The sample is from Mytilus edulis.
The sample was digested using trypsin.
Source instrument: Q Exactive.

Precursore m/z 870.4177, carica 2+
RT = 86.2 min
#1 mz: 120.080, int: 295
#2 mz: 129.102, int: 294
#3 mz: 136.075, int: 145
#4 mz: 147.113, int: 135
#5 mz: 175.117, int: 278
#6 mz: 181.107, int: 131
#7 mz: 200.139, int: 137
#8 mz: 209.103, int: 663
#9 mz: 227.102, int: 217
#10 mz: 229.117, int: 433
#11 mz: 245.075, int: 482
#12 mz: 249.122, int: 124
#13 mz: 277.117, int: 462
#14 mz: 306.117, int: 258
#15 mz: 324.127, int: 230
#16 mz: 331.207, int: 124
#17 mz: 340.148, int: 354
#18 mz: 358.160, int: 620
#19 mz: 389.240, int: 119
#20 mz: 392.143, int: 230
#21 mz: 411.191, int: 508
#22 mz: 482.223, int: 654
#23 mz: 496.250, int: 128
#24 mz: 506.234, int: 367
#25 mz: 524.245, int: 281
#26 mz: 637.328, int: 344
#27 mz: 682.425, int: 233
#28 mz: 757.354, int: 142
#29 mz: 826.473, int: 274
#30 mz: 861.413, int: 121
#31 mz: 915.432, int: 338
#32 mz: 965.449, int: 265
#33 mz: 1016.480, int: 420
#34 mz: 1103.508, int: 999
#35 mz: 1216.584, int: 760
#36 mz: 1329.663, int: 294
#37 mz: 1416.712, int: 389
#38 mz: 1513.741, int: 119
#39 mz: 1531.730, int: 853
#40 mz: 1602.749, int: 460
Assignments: 175.117 [y1 +R], 757.354 [y6], 915.432 [y8 +AS], 1016.480 [y9 +T], 1103.508 [y10 +S], 1216.584 [y11 +L], 1329.663 [y12 +L], 1416.712 [y13 +S], 1531.730 [y14 +D], 1602.749 [y15 +A], 209.103 [b2 +HA], 324.127 [b3 +D], 524.245 [b5 +SL], 637.328 [b6 +L], 1513.741 [y14-H2O], 306.117 [b3-H2O], 506.234 [b5-H2O], 181.107 [a2], 496.250 [a5], 861.413 [precursor-H2O++], 249.122 [internal FT], 120.080 [imm F], 136.075 [imm Y]
Putative peptide: HADSLLSTASGFTNYR - 99%
PTMs: none
Backbone bonds with an ion: 10 of 15
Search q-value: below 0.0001
Taxon: Mytilus edulis
Precursor neutral mass: 1738.821 Da